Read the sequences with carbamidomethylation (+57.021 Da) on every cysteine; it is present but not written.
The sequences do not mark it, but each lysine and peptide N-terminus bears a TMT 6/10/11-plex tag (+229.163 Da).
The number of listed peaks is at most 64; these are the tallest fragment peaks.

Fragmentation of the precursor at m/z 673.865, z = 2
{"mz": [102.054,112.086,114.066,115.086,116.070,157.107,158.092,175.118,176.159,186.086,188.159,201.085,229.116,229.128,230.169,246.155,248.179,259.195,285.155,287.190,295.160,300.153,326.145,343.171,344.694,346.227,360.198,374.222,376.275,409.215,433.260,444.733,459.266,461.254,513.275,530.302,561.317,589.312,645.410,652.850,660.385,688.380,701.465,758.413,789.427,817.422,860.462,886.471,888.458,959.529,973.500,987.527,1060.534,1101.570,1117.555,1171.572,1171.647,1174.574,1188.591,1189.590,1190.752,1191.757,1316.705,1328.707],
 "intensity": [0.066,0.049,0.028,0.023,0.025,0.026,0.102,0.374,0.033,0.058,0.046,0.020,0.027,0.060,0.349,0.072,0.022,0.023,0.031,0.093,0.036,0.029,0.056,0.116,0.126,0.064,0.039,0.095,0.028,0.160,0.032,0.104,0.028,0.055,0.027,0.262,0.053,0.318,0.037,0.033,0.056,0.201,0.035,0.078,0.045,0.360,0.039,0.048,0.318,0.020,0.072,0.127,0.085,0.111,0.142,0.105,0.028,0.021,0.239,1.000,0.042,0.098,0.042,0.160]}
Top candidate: GSSQVEAVNAR
Confidence in the match: very high
Mods: only the fixed ones
Monoisotopic mass: 1345.7153 Da
Share of listed intensity explained: 60%
Observed mass: 1345.715 Da
What each peak is: E immonium 102.054, R-NH3 immonium 112.086, y1-H2O 157.107, y1-NH3 158.092, y1 175.118, int NA 186.086, int EA 201.085, int VE 229.116, y2-NH3 229.128, whole tag 230.169, y2 246.155, a1 259.195, int AVN 285.155, b1 287.190, int VEA 300.153, y3-NH3 343.171, a2 346.227, y3 360.198, b2 374.222, a3 433.260, y4 459.266, b3 461.254, y5-NH3 513.275, y5 530.302, a4 561.317, b4 589.312, a5 660.385, b5 688.380, y7 758.413, a6 789.427, b6 817.422, a7 860.462, y8 886.471, b7 888.458, a8 959.529, y9 973.500, b8 987.527, y10 1060.534, b9 1101.570

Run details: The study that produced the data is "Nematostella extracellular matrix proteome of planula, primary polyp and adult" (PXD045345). The sample derives from Nematostella vectensis. Experimental condition: material: decellularized mesoglea (extracellular matrix). Digestion of the proteins employed trypsin. MS/MS acquired on Q Exactive.